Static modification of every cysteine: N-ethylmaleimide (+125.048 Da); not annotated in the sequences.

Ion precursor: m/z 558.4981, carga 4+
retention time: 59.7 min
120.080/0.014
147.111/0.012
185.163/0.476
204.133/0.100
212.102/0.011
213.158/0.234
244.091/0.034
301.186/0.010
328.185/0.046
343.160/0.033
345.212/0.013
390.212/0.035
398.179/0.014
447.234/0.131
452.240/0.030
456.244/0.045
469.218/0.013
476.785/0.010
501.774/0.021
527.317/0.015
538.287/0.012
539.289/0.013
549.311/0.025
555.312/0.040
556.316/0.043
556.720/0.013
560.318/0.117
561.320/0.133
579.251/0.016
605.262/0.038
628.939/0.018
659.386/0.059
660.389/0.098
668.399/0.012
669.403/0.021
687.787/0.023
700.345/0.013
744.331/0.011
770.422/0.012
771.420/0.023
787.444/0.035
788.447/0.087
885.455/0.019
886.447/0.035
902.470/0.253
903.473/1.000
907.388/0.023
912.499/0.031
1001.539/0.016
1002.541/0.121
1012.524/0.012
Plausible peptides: unknown

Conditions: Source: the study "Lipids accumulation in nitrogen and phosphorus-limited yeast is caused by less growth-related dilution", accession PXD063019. The study's record names Yarrowia lipolytica and Rhodotorula toruloides. The enzyme used for digestion was trypsin. Spectra were acquired by HCD fragmentation.